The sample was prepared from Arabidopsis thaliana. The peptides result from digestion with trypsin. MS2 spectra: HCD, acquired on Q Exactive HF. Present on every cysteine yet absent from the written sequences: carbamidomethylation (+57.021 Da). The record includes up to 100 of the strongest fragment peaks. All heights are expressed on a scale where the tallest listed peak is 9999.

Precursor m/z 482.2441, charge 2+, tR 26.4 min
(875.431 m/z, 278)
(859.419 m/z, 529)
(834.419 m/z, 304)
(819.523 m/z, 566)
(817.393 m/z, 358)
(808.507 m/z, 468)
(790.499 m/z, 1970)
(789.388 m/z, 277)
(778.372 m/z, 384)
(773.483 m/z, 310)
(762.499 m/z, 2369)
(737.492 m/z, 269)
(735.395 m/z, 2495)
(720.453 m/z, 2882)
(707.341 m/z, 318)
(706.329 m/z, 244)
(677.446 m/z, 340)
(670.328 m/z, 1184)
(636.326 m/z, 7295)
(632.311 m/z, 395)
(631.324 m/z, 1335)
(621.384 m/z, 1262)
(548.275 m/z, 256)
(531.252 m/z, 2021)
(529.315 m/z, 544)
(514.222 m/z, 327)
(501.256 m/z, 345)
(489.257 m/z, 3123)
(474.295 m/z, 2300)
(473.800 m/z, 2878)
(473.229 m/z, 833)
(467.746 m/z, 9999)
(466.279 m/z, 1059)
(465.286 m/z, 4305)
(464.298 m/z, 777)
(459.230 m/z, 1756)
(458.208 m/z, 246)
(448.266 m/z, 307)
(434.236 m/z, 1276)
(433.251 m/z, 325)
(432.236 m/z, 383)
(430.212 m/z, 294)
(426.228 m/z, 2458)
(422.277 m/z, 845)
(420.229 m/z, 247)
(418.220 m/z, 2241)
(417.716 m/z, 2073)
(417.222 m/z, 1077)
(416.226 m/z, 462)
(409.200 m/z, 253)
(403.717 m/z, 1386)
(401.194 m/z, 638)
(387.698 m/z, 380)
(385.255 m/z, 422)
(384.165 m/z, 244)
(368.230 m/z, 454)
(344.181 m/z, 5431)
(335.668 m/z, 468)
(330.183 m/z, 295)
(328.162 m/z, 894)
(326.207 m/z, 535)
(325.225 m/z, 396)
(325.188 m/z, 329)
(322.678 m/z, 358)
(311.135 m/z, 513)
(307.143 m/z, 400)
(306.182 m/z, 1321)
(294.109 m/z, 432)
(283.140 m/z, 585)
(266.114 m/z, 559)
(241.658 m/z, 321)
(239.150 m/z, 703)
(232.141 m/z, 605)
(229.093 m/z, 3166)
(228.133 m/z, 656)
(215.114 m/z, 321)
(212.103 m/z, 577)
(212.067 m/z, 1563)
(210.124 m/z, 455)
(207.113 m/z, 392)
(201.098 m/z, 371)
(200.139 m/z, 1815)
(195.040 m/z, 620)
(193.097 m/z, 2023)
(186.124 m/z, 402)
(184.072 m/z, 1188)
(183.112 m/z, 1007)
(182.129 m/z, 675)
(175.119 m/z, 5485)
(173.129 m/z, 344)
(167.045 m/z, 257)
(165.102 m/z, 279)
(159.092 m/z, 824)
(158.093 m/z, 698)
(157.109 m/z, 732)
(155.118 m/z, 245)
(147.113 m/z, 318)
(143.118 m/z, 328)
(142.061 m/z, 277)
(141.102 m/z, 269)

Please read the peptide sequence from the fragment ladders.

The precursor ion (m/z 482.2441, charge 2+) has a neutral mass of 962.474 Da.

Series: y; read from: C-terminus; start: water plus a proton (19.018):
y1 175.119: +156.101 = R
y2 232.141: +57.022 = G
y3 418.220: +186.079 = W
y4 489.257: +71.037 = A
y5 636.326: +147.069 = F
y6 735.395: +99.069 = V
From the last y ion to the whole peptide (MH+): 228.09 = a gap that fits M + P, or N + N (order open)

b ladder, read from the N-terminal end, beginning with a proton (1.007):
b2 229.093: +228.086 = a gap that fits M + P, or N + N (order open)
b3 328.162: +99.069 = V

These singly charged ions give only part of the sequence: <228.086>VFAWGR.

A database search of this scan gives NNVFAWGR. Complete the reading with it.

228.086: NN, 228.086 by calculation
The whole peptide comes to 962.472 Da, against 962.474 measured.

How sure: 99%
Fragment annotation: y1 175.119, y2 232.141, y3 418.220, y4 489.257, y5 636.326, y6 735.395, b2 229.093, b3 328.162, y1-18 157.109, y1-17 158.093, y2-17 215.114, y3-17 401.194, b2-17 212.067, b3-17 311.135, b4-17 458.208, a2 201.098, imm. W 159.092